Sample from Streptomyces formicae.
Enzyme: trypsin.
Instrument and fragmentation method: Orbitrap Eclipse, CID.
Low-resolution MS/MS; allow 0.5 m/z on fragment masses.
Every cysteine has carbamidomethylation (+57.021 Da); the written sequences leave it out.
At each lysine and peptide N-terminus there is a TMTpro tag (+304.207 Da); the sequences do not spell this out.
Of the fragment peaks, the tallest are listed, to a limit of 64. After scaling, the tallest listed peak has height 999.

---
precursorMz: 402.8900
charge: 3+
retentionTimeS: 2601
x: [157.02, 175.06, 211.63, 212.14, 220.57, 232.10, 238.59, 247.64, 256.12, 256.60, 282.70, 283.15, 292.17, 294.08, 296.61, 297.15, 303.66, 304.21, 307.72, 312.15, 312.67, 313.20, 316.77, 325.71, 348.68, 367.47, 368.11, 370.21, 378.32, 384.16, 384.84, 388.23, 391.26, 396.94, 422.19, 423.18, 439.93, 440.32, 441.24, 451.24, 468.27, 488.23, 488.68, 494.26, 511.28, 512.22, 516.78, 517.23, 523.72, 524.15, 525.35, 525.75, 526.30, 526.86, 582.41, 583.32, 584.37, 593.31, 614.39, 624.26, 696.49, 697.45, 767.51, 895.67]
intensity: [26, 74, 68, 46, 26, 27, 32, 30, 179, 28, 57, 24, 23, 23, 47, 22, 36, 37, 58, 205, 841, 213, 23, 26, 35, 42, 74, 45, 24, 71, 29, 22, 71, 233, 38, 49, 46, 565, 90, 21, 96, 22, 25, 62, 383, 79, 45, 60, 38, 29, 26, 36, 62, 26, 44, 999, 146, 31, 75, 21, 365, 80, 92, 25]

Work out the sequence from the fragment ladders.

From precursor m/z 402.8900 and charge 3+, the neutral mass comes to 1205.648 Da.

Reading from the C-terminal end, the y series starts at water plus a proton (19.018):
y1 175.06: +156.04 = R
y2 312.15: +137.09 = H
y4 511.28: +199.13 = a mass that would fit A + Q
y5 624.26: +112.98 = L/I
From the final y ion to the whole peptide (MH+): 582.40 = a mass that would fit D + Y, or F + M, or M + M(+15.99), after taking off the terminal +304.21

Reading from the N-terminal end, the b series starts at a proton (1.007):
b1 468.27: +467.26 = Y with the terminal +304.21
b2 583.32: +115.05 = D
b3 696.49: +113.17 = L/I
b4 767.51: +71.02 = A
Final b -> MH+ less water: 421.13 = a gap, not read here

Joining the ladders at b 767.51 and y 312.15: 128.00 = Q

The match is YDLAQHR (calculated mass 1205.648 Da). The steps do not tell L from I, so the letters chosen there are not shown by the ladders.

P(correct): 0.99
Annotated peaks:
175.06: y1+
256.12: y4++
312.15: y2+
312.67: y5++
370.21: y6++
396.94: precursor-H2O+++
440.32: y3+ or a1+
468.27: b1+
511.28: y4+
512.22: y4+ M+1
583.32: b2+
584.37: b2+ M+1
624.26: y5+
696.49: b3+
697.45: b3+ M+1
767.51: b4+